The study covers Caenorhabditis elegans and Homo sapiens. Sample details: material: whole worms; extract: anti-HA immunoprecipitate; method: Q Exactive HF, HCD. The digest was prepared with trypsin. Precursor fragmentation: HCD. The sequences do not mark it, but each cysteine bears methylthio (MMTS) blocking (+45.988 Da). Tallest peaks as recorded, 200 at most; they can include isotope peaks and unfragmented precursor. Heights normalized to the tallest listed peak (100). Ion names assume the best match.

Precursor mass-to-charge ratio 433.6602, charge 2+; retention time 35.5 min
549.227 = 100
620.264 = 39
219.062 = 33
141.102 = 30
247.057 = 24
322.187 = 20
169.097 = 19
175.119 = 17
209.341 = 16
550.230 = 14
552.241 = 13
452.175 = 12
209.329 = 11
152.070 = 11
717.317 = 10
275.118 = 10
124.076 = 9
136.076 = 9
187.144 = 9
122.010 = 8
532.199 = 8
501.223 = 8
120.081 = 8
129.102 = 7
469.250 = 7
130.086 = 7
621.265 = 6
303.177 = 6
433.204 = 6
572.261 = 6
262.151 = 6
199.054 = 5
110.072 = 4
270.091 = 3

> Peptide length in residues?
A total of 7 residues.

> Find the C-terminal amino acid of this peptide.
R, that is, arginine.

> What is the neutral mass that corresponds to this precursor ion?
Mass (neutral) 865.306 Da, computed as (m/z − 1.00728) × 2.

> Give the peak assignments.
a1 (122.010); int(PA-28) (141.102); int(PA) (169.097); y1 (175.119); a2 (219.062); b2 (247.057); y4^2 (275.118); y2 (303.177); y3 (452.175); y4-17 (532.199); y4 (549.227); y4+i (550.230); y5 (620.264); y5+i (621.265); y6 (717.317)

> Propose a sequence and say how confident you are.
1. CPAPCQR 99%

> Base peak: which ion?
m/z 549.227 is identified as y4, representing the last 4 residues (PCQR), charge 1+.